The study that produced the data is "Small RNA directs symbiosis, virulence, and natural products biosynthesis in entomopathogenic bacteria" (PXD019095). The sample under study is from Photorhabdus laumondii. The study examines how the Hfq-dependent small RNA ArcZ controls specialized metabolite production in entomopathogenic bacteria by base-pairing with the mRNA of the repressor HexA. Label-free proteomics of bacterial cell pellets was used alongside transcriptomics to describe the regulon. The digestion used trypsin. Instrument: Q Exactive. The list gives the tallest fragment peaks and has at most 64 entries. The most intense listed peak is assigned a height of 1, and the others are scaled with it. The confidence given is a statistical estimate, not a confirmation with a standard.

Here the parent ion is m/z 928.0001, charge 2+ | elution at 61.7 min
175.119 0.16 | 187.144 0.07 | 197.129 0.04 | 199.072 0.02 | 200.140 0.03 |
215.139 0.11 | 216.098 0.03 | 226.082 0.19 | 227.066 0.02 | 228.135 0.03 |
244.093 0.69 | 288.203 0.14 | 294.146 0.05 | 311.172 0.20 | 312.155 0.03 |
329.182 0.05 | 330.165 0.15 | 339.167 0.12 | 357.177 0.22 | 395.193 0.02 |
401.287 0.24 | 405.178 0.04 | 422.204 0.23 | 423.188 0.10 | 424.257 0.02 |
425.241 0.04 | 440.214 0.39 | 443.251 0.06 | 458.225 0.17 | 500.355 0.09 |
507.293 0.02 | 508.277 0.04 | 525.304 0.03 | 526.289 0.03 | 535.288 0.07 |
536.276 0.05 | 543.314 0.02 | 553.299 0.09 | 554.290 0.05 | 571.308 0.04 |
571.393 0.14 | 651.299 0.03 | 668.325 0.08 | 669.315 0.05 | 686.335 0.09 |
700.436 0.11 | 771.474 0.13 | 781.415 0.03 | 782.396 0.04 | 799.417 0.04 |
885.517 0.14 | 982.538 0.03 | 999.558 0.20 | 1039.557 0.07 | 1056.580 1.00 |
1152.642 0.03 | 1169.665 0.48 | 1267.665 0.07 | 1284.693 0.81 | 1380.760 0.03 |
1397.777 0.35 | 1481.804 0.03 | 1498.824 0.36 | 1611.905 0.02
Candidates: {"ENITLDLGNNAEAVILR": "almost certain"}
Error: +0.5 ppm | Matched intensity: 88% | Bond coverage: 15 of 16 | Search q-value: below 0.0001 | Measured neutral mass: 1853.986 Da | Residues the ladder does not order: E1-N2
Identified fragments: y1 (175.119), y2 (288.203), y3 (401.287), y4 (500.355), y5 (571.393), y6 (700.436), y7 (771.474), y8 (885.517), y9 (999.558), y10 (1056.580), y11 (1169.665), y12 (1284.693), y13 (1397.777), y14 (1498.824), y15 (1611.905), b2 (244.093), b3 (357.177), b4 (458.225), b5 (571.308), b6 (686.335), b7 (799.417), y9-NH3 (982.538), y10-NH3 (1039.557), y11-NH3 (1152.642), y12-NH3 (1267.665), y13-NH3 (1380.760), y14-NH3 (1481.804), b2-H2O (226.082), b2-NH3 (227.066), b3-H2O (339.167), b4-H2O (440.214), b5-H2O (553.299), b6-H2O (668.325), b6-NH3 (669.315), b7-H2O (781.415), b7-NH3 (782.396), a2 (216.098), a3 (329.182), a5 (543.314), internal IT-CO (187.144), internal IT-H2O (197.129), internal NI-CO (200.140), internal IT (215.139), internal NI (228.135), internal TLD-H2O (312.155), internal TLD (330.165), internal ITLD (443.251)